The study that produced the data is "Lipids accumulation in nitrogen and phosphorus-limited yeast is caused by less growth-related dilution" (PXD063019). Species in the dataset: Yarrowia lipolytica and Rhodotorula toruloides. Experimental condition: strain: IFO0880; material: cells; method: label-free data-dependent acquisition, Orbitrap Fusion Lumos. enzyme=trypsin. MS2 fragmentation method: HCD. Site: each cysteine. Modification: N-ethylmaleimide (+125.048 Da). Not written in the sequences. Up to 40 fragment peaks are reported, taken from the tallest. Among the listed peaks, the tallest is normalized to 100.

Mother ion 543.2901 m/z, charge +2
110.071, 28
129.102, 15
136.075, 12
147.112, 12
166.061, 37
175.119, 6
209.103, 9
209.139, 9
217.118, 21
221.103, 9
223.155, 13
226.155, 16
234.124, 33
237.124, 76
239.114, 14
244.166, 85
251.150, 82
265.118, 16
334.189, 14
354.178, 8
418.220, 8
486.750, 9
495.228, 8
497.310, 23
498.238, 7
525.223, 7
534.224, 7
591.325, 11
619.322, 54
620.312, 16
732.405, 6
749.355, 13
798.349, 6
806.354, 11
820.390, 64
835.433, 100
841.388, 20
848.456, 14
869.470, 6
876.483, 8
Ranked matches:
1. IHPVGDLHPT (confidence 0.99)
Modified residues: none; Monoisotopic mass: 1084.5665 Da; Matched intensity: 40%; Backbone bonds with an ion: 5 of 9; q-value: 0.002; Precursor neutral mass: 1084.566 Da
What each peak is:
imm. H: 110.071
y2: 217.118
a2: 223.155
b2: 251.150
int. HPV: 334.189
y3: 354.178
y8^2: 418.220
y9^2: 486.750
a6: 591.325
b6: 619.322
b7: 732.405
y8: 835.433
b8: 869.470